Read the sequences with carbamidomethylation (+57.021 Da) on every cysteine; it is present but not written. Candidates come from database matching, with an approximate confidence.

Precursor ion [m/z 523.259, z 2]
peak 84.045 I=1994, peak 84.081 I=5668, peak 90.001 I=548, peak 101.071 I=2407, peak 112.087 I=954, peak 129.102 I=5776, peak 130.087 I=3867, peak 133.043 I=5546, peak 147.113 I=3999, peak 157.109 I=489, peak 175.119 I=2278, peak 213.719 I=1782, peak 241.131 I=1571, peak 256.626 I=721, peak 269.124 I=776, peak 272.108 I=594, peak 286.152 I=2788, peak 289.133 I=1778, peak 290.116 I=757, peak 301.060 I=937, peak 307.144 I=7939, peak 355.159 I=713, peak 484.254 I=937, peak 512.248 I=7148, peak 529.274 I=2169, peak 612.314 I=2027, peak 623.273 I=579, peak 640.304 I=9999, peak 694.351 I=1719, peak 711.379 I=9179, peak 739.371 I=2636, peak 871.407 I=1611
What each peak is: 147.113 -> y1 | 307.144 -> y2 | 286.152 -> b2 | 512.248 -> b4 | 256.626 -> b4²⁺ | 640.304 -> b5 | 739.371 -> b6 | 129.102 -> y1-H2O | 130.087 -> y1-NH3 | 289.133 -> y2-H2O | 290.116 -> y2-NH3 | 871.407 -> y7-H2O | 269.124 -> b2-NH3 | 623.273 -> b5-NH3 | 484.254 -> a4 | 612.314 -> a5 | 711.379 -> a6 | 355.159 -> int PEQ | 84.045 -> imm E-H2O | 84.081 -> imm K-NH3 | 101.071 -> imm Q | 112.087 -> imm R-NH3 | 133.043 -> imm C(cam)
Leading candidate: REPEQVCK (0.99)
Modifications: only the fixed ones

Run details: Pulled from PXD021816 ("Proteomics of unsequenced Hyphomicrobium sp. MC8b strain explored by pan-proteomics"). The sample was taken from Hyphomicrobium sp. MC8b. Experimental condition: strain: MC8b; material: cells; medium: mineral minimal medium; time: exponential phase; genome: PRJEB40967. The protease used was trypsin. Analysis was carried out on Q Exactive HF.